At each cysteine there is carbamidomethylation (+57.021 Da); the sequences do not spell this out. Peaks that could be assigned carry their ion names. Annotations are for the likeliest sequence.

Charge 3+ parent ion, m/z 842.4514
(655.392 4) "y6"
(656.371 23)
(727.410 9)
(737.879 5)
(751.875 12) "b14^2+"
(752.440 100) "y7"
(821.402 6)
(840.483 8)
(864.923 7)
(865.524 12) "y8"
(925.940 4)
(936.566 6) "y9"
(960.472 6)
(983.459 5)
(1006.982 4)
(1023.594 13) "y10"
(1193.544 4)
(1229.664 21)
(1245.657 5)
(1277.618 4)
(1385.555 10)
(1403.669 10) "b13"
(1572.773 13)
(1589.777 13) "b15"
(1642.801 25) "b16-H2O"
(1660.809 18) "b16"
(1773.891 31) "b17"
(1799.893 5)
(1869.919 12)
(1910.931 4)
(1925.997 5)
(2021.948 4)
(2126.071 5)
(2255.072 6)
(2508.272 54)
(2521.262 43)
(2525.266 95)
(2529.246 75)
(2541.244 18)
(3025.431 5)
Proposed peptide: FSLYQHQGGLGSQVSALPPNGLVR
Conf.: 90%
Elemental formula: C113H177N33O33; Monoisotopic mass: 2524.3187 Da; Mass error: +5.4 ppm; Explained intensity: 34%; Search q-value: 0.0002; Taxon: Mus musculus; Neutral mass: 2524.332 Da; Residues the ladder does not order: F1-Q13, P19-R24

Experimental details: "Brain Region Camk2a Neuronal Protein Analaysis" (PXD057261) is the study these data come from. Sample origin: Mus musculus. Sample conditions: extract: BONCAT-labelled protein enrichment (DBCO beads). Protease for the digest: trypsin. Measurements were performed with timsTOF Pro as the instrument.